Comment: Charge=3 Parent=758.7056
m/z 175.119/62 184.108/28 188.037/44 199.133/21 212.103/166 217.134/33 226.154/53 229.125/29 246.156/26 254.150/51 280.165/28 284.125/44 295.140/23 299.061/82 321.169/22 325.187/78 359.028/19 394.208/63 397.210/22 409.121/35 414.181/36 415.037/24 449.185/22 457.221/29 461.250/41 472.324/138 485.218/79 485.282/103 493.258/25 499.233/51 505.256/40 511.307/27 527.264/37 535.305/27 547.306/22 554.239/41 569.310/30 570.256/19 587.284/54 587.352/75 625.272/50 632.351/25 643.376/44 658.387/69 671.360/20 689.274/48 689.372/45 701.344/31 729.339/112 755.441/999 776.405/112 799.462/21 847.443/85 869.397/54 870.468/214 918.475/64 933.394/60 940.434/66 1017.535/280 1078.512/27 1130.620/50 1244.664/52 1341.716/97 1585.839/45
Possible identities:
#1 GM(ox)PGVC(cam)APFPNIFDPADLLAR | high
Chemical formula: C102H156N26O29S2
Matched intensity: 68%
Bonds covered: 12 of 20
Source protein: Chlorophyll a-b binding protein, chloroplastic (LOC112286823, A9TED6)
Location: 58-78
Peak assignments: {"y1 +R": 175.119, "y2 +A": 246.156, "y4 +LL": 472.324, "y5 +D": 587.352, "y6 +A": 658.387, "y7 +P": 755.441, "y8 +D": 870.468, "y9 +F": 1017.535, "y10 +I": 1130.620, "y11 +N": 1244.664, "y12 +P": 1341.716, "y12 2+": 671.360, "y14 +PF": 1585.839, "b7": 689.274, "b9 +PF": 933.394, "b4-CH4SO": 295.140, "b5-CH4SO": 394.208, "b6-CH4SO": 554.239, "b7-CH4SO": 625.272, "b9-CH4SO": 869.397, "internal-PN-CO": 184.108, "internal-PN": 212.103, "internal-PGV": 254.150, "internal-DPA": 284.125, "internal-PNI": 325.187, "internal-PADL": 397.210, "internal-PGVC(cam)": 414.181, "internal-PGVC(cam)A": 485.218, "internal-PFPNI": 569.310, "internal-PNIFD": 587.284}

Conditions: Protonema extracts; anti-GFP (GFP-Trap) immunoprecipitation of Citrine-tagged AARE; SDS-PAGE band excision or on-bead trypsin digestion, C18 StageTips; nanoLC-MS/MS on Orbitrap Q Exactive Plus; Mascot and MaxQuant label-free quantification. Recorded for this sample: organism: Physcomitrella patens. Digestion enzyme: trypsin.